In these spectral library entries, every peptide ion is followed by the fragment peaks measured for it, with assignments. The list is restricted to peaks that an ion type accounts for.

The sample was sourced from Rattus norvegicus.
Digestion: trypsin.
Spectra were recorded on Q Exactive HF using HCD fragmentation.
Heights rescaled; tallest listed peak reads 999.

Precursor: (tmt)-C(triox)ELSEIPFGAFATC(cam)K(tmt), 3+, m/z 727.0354
120.081 [668] <immonium F>
201.124 [55] <int(LS)>
217.134 [358] <int(PF-CO)>
219.114 [59] <int(AF)>
230.171 [476] <tag ion>
245.129 [236] <int(PF)>
276.136 [92] <int(FGA)>
302.150 [697] <int(PFG)>
319.181 [111] <y3++>
373.188 [409] <int(PFGA)>
376.276 [999] <y1>
381.164 [198] <b1>
391.199 [94] <int(AFAT)>
428.236 [276] <y5++>
492.264 [111] <y7++>
510.207 [900] <b2>
520.260 [73] <int(PFGAF)>
536.307 [607] <y2>
595.295 [451] <a3>
605.312 [66] <y9-H2O++>
614.329 [132] <y9++>
623.291 [931] <b3>
637.355 [864] <y3>
682.325 [53] <a4>
690.384 [146] <y4-H2O>
692.306 [271] <b4-H2O>
708.392 [656] <y4>
710.314 [239] <b4>
821.355 [354] <b5-H2O>
837.453 [132] <y5-H2O>
855.464 [340] <y5>
926.496 [126] <y6>
952.457 [194] <b6>
965.508 [74] <y7-H2O>
983.523 [202] <y7>
1130.589 [95] <y8>
1227.651 [72] <y9>
Chance of being right: 90%

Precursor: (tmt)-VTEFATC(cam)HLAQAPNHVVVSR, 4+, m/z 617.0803
101.071 [63] <immonium Q>
102.055 [46] <immonium E>
110.072 [999] <immonium H>
120.081 [191] <immonium F>
133.043 [115] <immonium C(cam)>
175.119 [206] <y1>
200.103 [80] <int(AQ)>
230.171 [268] <tag ion>
245.126 [47] <y2-NH3>
251.150 [62] <int(HL)>
262.151 [81] <y2>
298.099 [49] <int(C(cam)H)>
348.711 [90] <y6++>
361.218 [120] <y3>
443.255 [152] <y4-NH3>
454.258 [108] <y8++>
460.289 [488] <y4>
545.303 [79] <y10-NH3++>
559.349 [422] <y5>
588.298 [99] <b8++>
589.329 [162] <y11++>
636.327 [48] <b15+++>
636.859 [49] <y12-H2O++>
644.827 [44] <b9++>
645.864 [142] <y12++>
680.350 [107] <b10++>
696.413 [89] <y6>
706.394 [177] <b4>
714.398 [66] <y13++>
744.383 [146] <b11++>
777.431 [166] <b5>
779.899 [261] <b12++>
810.454 [55] <y7>
860.468 [58] <b6-H2O>
885.448 [186] <b14++>
907.511 [197] <y8>
978.544 [72] <y9>
1038.503 [112] <b7>
Chance of being right: 99%

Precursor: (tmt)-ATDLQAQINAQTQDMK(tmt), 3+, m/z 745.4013
101.072 [441] <immonium Q>
230.171 [818] <tag ion>
299.171 [96] <int(INA)>
314.147 [103] <int(NAQ)>
376.276 [906] <y1>
481.254 [104] <y6-H2O++>
507.317 [868] <y2>
517.282 [698] <b3>
622.346 [722] <y3>
630.368 [648] <b4>
733.377 [127] <y4-NH3>
750.404 [530] <y4>
758.425 [999] <b5>
829.463 [728] <b6>
851.451 [913] <y5>
929.523 [115] <a7>
957.522 [998] <b7>
961.496 [134] <y6-H2O>
962.490 [174] <y6-NH3>
979.511 [299] <y6>
1050.548 [217] <y7>
1070.610 [293] <b8>
1147.570 [113] <y8-NH3>
1164.592 [295] <y8>
1184.645 [189] <b9>
1255.688 [99] <b10>
1277.680 [92] <y9>
Chance of being right: 99%

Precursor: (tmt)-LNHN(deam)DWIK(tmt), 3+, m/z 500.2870
110.072 [999] <immonium H>
159.092 [109] <immonium W>
230.171 [652] <tag ion>
297.683 [54] <b3++>
315.260 [61] <a1>
343.255 [169] <b1>
355.195 [96] <b4++>
376.276 [615] <y1>
404.200 [34] <b5-NH3++>
412.709 [214] <b5++>
457.294 [130] <b2>
489.361 [333] <y2>
505.751 [29] <b6++>
594.355 [25] <b3>
675.443 [68] <y3>
790.464 [61] <y4>
Chance of being right: 99%

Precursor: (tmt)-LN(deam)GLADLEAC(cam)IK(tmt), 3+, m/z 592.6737
102.055 [166] <immonium E>
133.043 [80] <immonium C(cam)>
187.072 [39] <int(AD)>
215.139 [53] <int(LE-CO)>
230.170 [222] <tag ion>
232.075 [41] <int(AC(cam))>
243.134 [99] <int(LE)>
314.173 [21] <int(LEA)>
315.260 [52] <a1>
325.200 [20] <y3++>
343.255 [138] <b1>
376.276 [999] <y1>
458.282 [128] <b2>
489.360 [530] <y2>
515.306 [45] <b3>
600.393 [52] <a4>
628.388 [115] <b4>
649.392 [197] <y3>
699.425 [270] <b5>
720.429 [148] <y4>
814.452 [392] <b6>
849.474 [46] <y5>
927.533 [104] <b7>
1056.581 [55] <b8>
Chance of being right: 98%